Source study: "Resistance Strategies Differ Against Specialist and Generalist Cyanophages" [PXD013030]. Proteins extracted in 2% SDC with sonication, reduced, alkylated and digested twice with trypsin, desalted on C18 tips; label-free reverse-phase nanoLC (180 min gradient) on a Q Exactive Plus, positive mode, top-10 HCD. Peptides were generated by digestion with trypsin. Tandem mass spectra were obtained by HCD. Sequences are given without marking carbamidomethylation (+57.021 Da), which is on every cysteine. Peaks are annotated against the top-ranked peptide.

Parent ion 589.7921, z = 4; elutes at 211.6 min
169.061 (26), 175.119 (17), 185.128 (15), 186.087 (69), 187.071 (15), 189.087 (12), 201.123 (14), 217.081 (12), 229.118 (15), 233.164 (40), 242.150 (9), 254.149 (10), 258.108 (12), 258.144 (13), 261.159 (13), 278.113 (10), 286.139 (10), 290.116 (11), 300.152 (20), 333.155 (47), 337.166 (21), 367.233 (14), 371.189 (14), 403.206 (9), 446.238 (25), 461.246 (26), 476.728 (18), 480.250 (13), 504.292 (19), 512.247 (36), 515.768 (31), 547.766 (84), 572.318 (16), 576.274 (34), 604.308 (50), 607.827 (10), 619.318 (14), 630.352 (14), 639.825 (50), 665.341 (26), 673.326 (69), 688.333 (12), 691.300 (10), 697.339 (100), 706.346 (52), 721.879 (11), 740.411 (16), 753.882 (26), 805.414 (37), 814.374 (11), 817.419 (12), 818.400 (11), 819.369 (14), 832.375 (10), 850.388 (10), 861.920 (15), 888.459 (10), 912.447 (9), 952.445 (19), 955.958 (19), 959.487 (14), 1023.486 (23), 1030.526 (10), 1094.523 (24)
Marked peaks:
169.061	b2-NH3+
175.119	y1+
185.128	internal AL
186.087	b2+
187.071	internal DA
189.087	internal ST
201.123	internal IS
217.081	internal SE
229.118	internal ID
233.164	internal FI-CO
261.159	internal FI
290.116	internal AAM(ox)
300.152	internal IDA
333.155	b3+
446.238	b4+
476.728	y8++
480.250	y9-CH4SO++
504.292	y4+
512.247	y9++
515.768	y10-CH4SO++
547.766	y10++
604.308	y11++
607.827	y12-CH4SO++
619.318	y5+
639.825	y12++
665.341	y13-CH4SO++
688.333	y6-H2O+
697.339	y13++
706.346	y6+
721.879	y14-CH4SO++
753.882	y14++
805.414	y7+
818.400	y15++
832.375	b8-H2O+
850.388	b8+
861.920	y16++
912.447	y17++
952.445	y8+
955.958	y18++
959.487	y9-CH4SO+
1023.486	y9+
1030.526	y10-CH4SO+
1094.523	y10+
Matches:
1. GQFISTSEIDALAAM(ox)VSDSNKR | 99%
Mods: oxidation on M15; Elemental formula: C98H162N28O37S; Calculated monoisotopic mass: 2355.1376 Da; Precursor mass error: +0.7 ppm; Share of listed intensity explained: 76%; Cleavages seen: 18 of 21; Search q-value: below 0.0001; Order taken from the database: G1-Q2, S19-K21